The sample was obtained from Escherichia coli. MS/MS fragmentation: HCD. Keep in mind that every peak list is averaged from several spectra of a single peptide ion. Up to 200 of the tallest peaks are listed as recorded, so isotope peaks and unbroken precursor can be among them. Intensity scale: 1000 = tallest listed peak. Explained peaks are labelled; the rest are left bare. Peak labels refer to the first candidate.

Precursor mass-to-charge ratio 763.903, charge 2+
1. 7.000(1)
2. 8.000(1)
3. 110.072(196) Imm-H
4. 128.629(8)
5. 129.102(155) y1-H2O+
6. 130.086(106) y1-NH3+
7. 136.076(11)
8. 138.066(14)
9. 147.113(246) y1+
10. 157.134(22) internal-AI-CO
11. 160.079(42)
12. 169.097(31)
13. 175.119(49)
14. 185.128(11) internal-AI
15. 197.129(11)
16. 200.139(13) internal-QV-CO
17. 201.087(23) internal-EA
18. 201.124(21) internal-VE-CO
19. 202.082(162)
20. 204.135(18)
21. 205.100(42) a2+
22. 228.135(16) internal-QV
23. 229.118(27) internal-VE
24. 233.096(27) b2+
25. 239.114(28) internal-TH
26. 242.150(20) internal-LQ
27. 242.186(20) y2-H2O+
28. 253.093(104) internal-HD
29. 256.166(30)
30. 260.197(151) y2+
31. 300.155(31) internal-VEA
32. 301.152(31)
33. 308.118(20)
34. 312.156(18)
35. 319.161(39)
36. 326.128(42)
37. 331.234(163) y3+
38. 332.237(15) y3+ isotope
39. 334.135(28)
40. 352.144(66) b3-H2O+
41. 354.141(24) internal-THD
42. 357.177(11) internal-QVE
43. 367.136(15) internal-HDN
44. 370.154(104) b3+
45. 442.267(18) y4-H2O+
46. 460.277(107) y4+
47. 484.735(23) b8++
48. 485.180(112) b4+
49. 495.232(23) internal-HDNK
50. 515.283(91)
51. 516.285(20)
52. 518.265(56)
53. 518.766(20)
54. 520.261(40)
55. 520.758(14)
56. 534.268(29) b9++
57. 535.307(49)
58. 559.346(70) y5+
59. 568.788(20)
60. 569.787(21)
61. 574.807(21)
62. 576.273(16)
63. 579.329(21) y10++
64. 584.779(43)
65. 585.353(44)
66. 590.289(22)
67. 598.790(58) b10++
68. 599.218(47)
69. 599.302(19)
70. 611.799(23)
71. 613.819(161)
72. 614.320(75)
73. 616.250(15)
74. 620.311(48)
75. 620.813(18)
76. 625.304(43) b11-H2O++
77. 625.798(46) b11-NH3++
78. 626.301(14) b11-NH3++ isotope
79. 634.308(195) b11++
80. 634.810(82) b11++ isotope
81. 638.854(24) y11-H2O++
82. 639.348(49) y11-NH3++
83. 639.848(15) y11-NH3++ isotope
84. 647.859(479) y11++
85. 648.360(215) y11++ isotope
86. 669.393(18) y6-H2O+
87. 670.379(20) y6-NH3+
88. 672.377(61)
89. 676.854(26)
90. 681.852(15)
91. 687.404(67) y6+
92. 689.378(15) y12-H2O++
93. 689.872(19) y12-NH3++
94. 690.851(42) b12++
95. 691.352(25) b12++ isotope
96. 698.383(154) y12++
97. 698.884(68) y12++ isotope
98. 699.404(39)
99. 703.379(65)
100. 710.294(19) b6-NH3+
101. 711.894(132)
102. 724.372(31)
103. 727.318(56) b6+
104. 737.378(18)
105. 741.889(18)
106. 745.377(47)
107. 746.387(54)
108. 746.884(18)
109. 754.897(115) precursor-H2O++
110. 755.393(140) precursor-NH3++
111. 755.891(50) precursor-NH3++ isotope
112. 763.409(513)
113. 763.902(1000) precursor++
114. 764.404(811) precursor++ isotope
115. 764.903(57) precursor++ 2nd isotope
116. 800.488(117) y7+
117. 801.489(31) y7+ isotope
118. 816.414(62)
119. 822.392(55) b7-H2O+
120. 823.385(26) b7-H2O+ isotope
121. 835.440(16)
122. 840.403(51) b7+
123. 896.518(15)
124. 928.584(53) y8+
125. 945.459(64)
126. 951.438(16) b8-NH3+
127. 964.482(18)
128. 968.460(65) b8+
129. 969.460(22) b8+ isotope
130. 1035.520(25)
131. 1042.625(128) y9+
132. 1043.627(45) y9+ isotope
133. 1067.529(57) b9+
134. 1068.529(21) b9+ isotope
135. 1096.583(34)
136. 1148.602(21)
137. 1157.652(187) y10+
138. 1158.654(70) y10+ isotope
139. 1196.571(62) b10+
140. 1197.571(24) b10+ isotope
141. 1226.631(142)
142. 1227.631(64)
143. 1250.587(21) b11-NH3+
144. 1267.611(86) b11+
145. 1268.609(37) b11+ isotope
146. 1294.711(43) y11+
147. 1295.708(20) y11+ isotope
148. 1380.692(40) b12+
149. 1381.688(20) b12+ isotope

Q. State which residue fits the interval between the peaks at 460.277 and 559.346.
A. The step is 99.069; valine (V) has residue mass 99.068 and matches it.

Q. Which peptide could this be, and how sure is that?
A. MTHDNKLQVEAIK 99%

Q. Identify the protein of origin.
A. Aspartate carbamoyltransferase regulatory chain (pyrI, P0A7F3), residues 1 to 13.